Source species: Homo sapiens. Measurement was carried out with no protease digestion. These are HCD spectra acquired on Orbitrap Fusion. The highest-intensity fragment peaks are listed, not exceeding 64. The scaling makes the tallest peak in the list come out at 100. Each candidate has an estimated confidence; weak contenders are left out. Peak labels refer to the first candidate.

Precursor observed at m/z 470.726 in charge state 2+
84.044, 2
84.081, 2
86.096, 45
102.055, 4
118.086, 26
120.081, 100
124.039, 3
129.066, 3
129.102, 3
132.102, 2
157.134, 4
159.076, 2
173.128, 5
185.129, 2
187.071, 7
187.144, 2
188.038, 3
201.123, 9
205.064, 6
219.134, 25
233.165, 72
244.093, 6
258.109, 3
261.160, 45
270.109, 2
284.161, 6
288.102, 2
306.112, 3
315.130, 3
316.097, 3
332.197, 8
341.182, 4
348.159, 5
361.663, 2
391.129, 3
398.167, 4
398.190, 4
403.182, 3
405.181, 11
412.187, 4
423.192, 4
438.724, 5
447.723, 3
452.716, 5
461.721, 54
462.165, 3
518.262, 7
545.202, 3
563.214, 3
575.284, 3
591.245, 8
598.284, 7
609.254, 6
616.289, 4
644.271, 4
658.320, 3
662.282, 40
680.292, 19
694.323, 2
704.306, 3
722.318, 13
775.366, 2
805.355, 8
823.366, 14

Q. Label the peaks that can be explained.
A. immonium E-H2O = 84.044, immonium L/I = 86.096, immonium E = 102.055, y1+ = 118.086, immonium F = 120.081, int(AG) = 129.066, int(LA-CO) = 157.134, int(GE-CO) = 159.076, int(LA) = 185.129, int(GE) = 187.071, y2-H2O+ = 201.123, int(GM[Oxidation]) = 205.064, y2+ = 219.134, a2+ = 233.165, int(GEG) = 244.093, int(AGE) = 258.109, b2+ = 261.160, int(GM[Oxidation]T-H2O) = 288.102, int(GM[Oxidation]T) = 306.112, int(AGEG) = 315.130, b3+ = 332.197, y3-H2O+ = 348.159, int(GEGM[Oxidation]) = 391.129, y4-H2O+ = 405.181, y4+ = 423.192, precursor-CH4SO++ = 438.724, precursor-H2O++ = 461.721, b5+ = 518.262, b6+ = 575.284, y6-H2O+ = 591.245, y6+ = 609.254, b7-CH4SO+ = 658.320, y7-H2O+ = 662.282, y7+ = 680.292, a7+ = 694.323, b7-H2O+ = 704.306, b7+ = 722.318, y8-H2O+ = 775.366, b8-H2O+ = 805.355, b8+ = 823.366

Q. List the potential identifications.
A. FLAGEGM[Oxidation]TV
Estimated probability: 0.99

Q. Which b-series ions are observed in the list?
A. b2, b3, b5, b6, b7 and b8.

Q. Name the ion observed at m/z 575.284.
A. At m/z 575.284 the ion is b6+, which denotes the first 6 residues (FLAGEG), charge 1+.